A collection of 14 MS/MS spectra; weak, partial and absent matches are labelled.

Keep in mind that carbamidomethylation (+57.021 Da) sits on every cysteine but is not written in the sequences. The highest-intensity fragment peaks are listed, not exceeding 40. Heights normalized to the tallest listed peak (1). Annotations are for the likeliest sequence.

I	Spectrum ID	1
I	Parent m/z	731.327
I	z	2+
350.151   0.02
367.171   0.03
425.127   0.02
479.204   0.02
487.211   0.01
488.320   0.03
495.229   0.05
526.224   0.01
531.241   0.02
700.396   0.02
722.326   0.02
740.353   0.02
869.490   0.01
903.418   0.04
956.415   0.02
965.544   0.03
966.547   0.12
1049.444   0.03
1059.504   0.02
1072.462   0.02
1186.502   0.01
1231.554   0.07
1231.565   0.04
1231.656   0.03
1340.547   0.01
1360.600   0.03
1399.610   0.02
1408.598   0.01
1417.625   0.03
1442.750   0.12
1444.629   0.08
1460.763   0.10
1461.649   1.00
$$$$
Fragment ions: no ion series assigned
Best match: unassigned

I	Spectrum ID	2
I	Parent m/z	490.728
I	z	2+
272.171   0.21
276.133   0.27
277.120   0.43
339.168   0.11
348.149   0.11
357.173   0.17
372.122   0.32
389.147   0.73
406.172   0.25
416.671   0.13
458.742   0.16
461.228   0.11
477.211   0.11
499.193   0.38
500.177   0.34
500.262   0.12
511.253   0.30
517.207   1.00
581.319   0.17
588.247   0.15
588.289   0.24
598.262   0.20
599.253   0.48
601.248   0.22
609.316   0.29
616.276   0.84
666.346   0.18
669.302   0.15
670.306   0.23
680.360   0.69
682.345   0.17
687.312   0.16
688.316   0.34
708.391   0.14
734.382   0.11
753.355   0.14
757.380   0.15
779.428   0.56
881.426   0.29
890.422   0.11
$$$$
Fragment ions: [(389.147, "b3"), (517.207, "b4"), (616.276, "b5"), (687.312, "b6"), (276.133, "y2-H2O"), (277.120, "y2-NH3"), (348.149, "y3-NH3"), (372.122, "b3-NH3"), (499.193, "b4-H2O"), (500.177, "b4-NH3"), (598.262, "b5-H2O"), (599.253, "b5-NH3"), (669.302, "b6-H2O")]
Best match: QMEQVAQF, probability 95%

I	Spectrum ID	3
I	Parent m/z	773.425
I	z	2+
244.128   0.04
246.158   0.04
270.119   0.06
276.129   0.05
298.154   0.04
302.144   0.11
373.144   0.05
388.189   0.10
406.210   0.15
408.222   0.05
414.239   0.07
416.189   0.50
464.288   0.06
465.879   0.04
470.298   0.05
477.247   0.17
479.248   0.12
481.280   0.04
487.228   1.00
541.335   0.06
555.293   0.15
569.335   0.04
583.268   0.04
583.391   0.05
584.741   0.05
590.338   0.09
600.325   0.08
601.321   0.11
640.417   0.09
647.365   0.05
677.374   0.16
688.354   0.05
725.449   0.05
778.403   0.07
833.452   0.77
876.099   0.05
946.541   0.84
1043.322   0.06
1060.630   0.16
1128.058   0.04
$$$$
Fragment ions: [(406.210, "y3"), (477.247, "y4"), (590.338, "y5"), (677.374, "y6"), (833.452, "y8"), (946.541, "y9"), (302.144, "b3"), (416.189, "b4"), (487.228, "b5"), (600.325, "b6"), (408.222, "y8-H2O 2+"), (244.128, "int. GVS")]
Best match: (+26.02)-FGANAILGVSLAVCK, probability 90%

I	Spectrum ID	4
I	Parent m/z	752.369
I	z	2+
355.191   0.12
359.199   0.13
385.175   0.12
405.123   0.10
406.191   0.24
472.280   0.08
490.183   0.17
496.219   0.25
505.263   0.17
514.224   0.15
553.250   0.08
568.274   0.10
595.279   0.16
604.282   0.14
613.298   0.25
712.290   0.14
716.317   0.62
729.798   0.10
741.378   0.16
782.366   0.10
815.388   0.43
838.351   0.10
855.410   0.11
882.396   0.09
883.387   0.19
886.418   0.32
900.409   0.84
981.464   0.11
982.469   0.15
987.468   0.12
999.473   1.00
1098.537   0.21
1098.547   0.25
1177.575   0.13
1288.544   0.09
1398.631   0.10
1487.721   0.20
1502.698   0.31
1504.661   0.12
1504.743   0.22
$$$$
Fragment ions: [(406.191, "y4"), (505.263, "y5"), (514.224, "b5"), (613.298, "b6"), (900.409, "b9"), (999.473, "b10"), (1098.547, "b11"), (496.219, "b5-H2O"), (595.279, "b6-H2O"), (882.396, "b9-H2O"), (883.387, "b9-NH3"), (981.464, "b10-H2O")]
Best match: EQANAVSEAVVSSVN, probability 90%

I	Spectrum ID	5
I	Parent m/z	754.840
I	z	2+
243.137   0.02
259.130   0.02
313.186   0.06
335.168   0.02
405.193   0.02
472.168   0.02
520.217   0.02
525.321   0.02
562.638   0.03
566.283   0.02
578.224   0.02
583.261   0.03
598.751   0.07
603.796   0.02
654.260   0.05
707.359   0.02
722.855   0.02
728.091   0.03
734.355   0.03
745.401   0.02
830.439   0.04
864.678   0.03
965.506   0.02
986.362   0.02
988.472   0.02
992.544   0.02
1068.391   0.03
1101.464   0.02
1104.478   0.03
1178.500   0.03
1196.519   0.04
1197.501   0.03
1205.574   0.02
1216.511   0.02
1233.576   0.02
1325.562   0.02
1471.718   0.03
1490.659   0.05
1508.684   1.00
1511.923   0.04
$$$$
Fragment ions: [(405.193, "y3"), (520.217, "y4"), (986.362, "y8"), (598.751, "y10 2+"), (313.186, "b3"), (1104.478, "b10"), (259.130, "y2-NH3"), (1178.500, "y10-H2O"), (654.260, "y11-NH3 2+"), (1216.511, "b11-NH3")]
Best match: ALQPLEEGEDEEK with a sodium ion in place of a proton (+21.982 Da) (unlocalised), probability 40%

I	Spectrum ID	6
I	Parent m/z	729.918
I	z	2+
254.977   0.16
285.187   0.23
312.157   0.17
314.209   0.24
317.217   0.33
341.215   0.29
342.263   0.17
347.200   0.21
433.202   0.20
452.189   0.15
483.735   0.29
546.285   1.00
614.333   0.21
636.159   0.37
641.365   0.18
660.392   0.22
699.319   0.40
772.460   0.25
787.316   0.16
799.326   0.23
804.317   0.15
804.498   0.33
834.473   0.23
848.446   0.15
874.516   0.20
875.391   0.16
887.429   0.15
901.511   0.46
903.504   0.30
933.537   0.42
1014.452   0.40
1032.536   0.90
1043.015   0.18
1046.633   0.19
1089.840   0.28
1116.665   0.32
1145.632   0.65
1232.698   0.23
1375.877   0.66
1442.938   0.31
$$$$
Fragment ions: [(317.217, "y3"), (546.285, "y5"), (772.460, "y7"), (901.511, "y8"), (1032.536, "y9"), (1145.632, "y10"), (314.209, "b3")]
Best match: TVLIMELINN(+0.98)VAK, probability 70%; TVLIMELIN(+0.98)NVAK, probability 30%

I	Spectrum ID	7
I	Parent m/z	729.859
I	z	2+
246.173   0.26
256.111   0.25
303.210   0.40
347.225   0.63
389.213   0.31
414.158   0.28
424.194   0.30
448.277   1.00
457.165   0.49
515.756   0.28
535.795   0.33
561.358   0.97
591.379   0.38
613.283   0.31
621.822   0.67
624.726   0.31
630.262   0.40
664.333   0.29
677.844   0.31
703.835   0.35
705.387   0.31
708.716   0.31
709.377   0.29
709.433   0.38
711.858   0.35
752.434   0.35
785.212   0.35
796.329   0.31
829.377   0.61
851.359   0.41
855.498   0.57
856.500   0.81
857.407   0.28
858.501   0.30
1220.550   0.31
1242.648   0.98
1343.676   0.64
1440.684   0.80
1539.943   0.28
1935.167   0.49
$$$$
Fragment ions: [(347.225, "y3"), (448.277, "y4"), (561.358, "y5"), (855.498, "y7"), (535.795, "y9 2+"), (1242.648, "y11"), (621.822, "y11 2+"), (1343.676, "y12")]
Best match: DTN(+0.98)GSQFFITTVK, probability 90%; DTNGSQ(+0.98)FFITTVK, probability 5%

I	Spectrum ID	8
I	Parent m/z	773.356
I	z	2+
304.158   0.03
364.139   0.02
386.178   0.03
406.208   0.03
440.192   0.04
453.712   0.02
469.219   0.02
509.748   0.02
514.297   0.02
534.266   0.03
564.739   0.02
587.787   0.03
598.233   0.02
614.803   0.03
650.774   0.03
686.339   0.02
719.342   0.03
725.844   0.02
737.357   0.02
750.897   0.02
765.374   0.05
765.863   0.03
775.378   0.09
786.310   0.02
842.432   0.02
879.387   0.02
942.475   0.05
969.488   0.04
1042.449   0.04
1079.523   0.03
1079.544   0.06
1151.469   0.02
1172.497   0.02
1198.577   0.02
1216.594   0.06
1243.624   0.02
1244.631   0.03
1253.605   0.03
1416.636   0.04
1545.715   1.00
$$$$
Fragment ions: [(1253.605, "y10"), (406.208, "b3"), (534.266, "b4"), (719.342, "b6"), (879.387, "b7"), (440.192, "b7 2+"), (1042.449, "b8"), (650.774, "b10 2+"), (1545.715, "precursor")]
Best match: (+26.02)-HELQANCYEEVK, probability 35%

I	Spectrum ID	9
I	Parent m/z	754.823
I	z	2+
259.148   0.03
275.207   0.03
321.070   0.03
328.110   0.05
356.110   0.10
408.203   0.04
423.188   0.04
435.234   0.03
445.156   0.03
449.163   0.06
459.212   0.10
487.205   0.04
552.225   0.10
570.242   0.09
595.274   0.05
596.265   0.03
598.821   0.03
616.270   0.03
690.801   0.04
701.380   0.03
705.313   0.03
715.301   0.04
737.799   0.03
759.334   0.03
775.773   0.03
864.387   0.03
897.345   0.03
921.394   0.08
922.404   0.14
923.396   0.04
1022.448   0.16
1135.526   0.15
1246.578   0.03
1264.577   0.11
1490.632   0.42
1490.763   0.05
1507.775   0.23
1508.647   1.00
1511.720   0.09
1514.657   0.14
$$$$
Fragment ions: [(275.207, "y2"), (435.234, "y3"), (595.274, "y4"), (921.394, "y6"), (1022.448, "y7"), (1135.526, "y8"), (1264.577, "y9"), (487.205, "b4"), (1246.578, "y9-H2O"), (356.110, "b3-H2O"), (570.242, "b5-H2O"), (897.345, "b7-NH3"), (459.212, "a4"), (1508.647, "precursor"), (449.163, "int. CCK")]
Best match: EN(+0.98)ELTYYCCKK, probability 95%

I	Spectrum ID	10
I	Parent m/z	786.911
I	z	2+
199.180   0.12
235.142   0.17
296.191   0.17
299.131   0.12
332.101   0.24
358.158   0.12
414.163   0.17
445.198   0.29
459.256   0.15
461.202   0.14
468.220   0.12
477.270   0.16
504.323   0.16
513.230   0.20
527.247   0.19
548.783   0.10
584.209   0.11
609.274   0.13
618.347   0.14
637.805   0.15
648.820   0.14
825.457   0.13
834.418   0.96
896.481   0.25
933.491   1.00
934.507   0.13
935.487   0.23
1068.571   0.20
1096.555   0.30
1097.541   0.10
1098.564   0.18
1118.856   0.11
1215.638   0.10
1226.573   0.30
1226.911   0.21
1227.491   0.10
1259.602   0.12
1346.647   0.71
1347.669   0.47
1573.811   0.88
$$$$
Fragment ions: [(618.347, "y5"), (834.418, "y7"), (933.491, "y8"), (1096.555, "y9"), (548.783, "y9 2+"), (1259.602, "y10"), (1346.647, "y11"), (477.270, "b4"), (459.256, "b4-H2O"), (199.180, "a2"), (527.247, "int. ISYY")]
Best match: IISYYVSEDLKDK, probability 99%

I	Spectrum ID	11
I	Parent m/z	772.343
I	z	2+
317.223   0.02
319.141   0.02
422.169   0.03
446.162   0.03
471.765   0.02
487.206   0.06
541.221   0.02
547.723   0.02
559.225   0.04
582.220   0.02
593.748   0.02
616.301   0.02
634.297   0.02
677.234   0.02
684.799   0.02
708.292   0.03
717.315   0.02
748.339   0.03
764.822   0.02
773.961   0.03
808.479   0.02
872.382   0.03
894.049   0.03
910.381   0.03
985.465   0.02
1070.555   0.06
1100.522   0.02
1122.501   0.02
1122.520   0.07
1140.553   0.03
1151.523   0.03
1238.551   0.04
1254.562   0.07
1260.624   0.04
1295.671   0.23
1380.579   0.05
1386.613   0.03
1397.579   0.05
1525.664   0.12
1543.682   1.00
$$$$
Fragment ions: [(422.169, "y3"), (559.225, "y4"), (910.381, "y7"), (1151.523, "y9"), (1238.551, "y10"), (872.382, "b8"), (985.465, "b9"), (1122.520, "b10"), (1397.579, "b12"), (541.221, "y4-H2O"), (684.799, "y11-NH3 2+"), (616.301, "b6-H2O"), (1380.579, "b12-NH3"), (1543.682, "precursor")]
Best match: GTFSQLSELHCDK with a sodium ion in place of a proton (+21.982 Da) (unlocalised), probability 90%

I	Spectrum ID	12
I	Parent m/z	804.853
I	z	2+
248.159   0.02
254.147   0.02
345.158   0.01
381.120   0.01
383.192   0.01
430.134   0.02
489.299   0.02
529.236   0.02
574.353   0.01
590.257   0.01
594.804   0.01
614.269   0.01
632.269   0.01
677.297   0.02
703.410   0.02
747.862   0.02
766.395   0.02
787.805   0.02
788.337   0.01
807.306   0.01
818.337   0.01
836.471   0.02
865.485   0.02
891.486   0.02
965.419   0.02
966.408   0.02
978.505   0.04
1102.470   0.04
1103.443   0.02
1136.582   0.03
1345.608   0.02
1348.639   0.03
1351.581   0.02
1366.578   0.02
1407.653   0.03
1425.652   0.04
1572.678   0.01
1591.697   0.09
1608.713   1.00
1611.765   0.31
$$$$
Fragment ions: [(248.159, "y2"), (818.337, "y7"), (965.419, "y8"), (1102.470, "y9"), (1366.578, "y11"), (1608.713, "precursor")]
Best match: EIYTHFTCATDTK with a sodium ion in place of a proton (+21.982 Da); the site is not settled, probability 40%

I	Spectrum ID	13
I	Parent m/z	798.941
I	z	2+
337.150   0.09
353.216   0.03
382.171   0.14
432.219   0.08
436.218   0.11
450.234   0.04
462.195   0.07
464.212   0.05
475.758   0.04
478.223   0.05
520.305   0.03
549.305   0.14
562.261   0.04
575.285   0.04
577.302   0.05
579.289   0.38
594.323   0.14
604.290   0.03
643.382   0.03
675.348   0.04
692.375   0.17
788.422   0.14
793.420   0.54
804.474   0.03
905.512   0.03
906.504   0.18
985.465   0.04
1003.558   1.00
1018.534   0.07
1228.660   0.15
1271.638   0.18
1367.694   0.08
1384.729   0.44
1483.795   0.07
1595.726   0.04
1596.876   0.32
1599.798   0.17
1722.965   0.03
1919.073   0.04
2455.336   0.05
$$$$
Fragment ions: [(432.219, "y3"), (579.289, "y4"), (692.375, "y5"), (793.420, "y6"), (906.504, "y7"), (1003.558, "y8"), (1271.638, "y11"), (1384.729, "y12"), (1483.795, "y13"), (594.323, "b6"), (905.512, "b9"), (562.261, "y4-NH3"), (675.348, "y5-NH3"), (1367.694, "y12-NH3"), (577.302, "b6-NH3"), (1596.876, "precursor"), (382.171, "int. INGN(-17.03)")]
Best match: LVINGN(-17.03)PITIFQER, probability 35%; LVIN(-17.03)GNPITIFQER, probability 35%

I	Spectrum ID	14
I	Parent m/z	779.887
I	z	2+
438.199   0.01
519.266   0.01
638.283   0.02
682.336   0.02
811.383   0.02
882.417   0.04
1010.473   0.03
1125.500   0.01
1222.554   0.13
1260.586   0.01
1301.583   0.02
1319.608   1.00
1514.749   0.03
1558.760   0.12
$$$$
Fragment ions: no ion series assigned
Best match: unidentified

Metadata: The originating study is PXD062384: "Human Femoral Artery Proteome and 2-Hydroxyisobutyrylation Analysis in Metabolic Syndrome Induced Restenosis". Species: Homo sapiens. The protease here was trypsin. Spectra from timsTOF Pro. Processing: isotope clusters collapsed and converted to charge 1; other peaks left as measured.